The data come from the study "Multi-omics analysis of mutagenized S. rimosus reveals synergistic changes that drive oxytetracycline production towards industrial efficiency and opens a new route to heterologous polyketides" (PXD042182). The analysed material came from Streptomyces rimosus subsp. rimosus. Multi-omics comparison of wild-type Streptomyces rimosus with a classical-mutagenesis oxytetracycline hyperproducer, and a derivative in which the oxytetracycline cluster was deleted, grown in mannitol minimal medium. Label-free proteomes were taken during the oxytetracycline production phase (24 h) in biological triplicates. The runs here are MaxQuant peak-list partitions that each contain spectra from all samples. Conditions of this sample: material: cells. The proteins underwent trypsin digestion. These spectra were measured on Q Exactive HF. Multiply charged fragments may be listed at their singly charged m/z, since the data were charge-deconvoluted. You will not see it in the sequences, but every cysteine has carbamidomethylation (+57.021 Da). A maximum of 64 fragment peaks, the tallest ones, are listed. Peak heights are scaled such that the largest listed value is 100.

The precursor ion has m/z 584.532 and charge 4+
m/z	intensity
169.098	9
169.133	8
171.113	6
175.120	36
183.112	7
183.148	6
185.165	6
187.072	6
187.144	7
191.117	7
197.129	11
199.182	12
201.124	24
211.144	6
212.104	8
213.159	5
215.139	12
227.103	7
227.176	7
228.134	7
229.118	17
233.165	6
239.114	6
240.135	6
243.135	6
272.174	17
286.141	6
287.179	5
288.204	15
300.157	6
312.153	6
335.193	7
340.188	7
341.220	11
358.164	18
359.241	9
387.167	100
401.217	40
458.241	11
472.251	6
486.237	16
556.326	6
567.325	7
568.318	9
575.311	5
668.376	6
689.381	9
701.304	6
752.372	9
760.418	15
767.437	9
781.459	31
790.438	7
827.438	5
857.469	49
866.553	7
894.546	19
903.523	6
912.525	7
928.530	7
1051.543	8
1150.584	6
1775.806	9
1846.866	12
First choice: IDLFADATGDHQWIHVDPER
Confidence in the match: probable, 90%
Other candidates: none found
Formula: C104H151N29O33
Calculated mass: 2334.1029 Da
Share of listed intensity explained: 20%
Cleavages seen: 7 of 19
Source protein: Enoyl-CoA hydratase 1 (SRIMR7_32880, A0ABY3Z9X7)
Precursor neutral mass: 2334.099 Da
Assigned peaks: y3 = 401.217, y1 = 175.120, a2 = 201.124, b2 = 229.118, y16 = 1846.866, y15 = 1775.806, y6 = 752.372, y8 = 1051.543